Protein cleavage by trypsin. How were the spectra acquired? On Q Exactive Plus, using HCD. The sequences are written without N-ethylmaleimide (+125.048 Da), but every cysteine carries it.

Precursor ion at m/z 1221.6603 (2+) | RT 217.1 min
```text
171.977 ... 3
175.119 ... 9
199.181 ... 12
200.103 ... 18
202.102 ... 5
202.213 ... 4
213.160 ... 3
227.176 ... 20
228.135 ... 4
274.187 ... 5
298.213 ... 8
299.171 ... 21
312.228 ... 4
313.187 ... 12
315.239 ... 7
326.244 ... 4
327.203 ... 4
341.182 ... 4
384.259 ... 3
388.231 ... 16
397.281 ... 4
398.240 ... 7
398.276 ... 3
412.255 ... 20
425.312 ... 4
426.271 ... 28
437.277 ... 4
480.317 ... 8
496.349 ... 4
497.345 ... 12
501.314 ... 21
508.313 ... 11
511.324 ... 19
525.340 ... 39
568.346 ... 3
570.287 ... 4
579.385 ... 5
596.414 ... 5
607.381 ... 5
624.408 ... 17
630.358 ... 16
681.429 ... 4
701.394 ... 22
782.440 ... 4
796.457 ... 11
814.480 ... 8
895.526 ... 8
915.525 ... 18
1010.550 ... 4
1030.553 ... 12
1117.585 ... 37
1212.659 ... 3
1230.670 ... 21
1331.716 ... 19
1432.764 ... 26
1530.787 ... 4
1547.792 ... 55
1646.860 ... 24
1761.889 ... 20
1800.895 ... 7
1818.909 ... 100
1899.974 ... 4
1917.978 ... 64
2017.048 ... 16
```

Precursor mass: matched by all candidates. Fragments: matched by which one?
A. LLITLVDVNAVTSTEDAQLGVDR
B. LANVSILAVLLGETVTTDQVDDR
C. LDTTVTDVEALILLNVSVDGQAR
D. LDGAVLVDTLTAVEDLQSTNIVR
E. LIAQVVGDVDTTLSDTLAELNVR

Option E. The b and y ion matches total 2 for A, 3 for B, 1 for C, 3 for D and 28 for E.

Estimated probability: 0.99
Peak labels:
m/z 175.119: y1
m/z 199.181: a2
m/z 200.103: int. AQ
m/z 227.176: b2
m/z 228.135: int. QV
m/z 274.187: y2
m/z 298.213: b3
m/z 299.171: int. AQV
m/z 313.187: int. IAQ
m/z 327.203: int. QVV
m/z 388.231: y3
m/z 398.240: int. AQVV
m/z 398.276: a4
m/z 412.255: int. IAQV
m/z 426.271: b4
m/z 497.345: a5
m/z 501.314: y4
m/z 508.313: b5-NH3
m/z 525.340: b5
m/z 596.414: a6
m/z 607.381: b6-NH3
m/z 624.408: b6
m/z 630.358: y5
m/z 681.429: b7
m/z 701.394: y6
m/z 796.457: b8
m/z 814.480: y7
m/z 895.526: b9
m/z 915.525: y8
m/z 1010.550: b10
m/z 1030.553: y9
m/z 1117.585: y10
m/z 1230.670: y11
m/z 1331.716: y12
m/z 1432.764: y13
m/z 1547.792: y14
m/z 1646.860: y15
m/z 1761.889: y16
m/z 1800.895: y17-H2O
m/z 1818.909: y17
m/z 1899.974: y18-H2O
m/z 1917.978: y18
m/z 2017.048: y19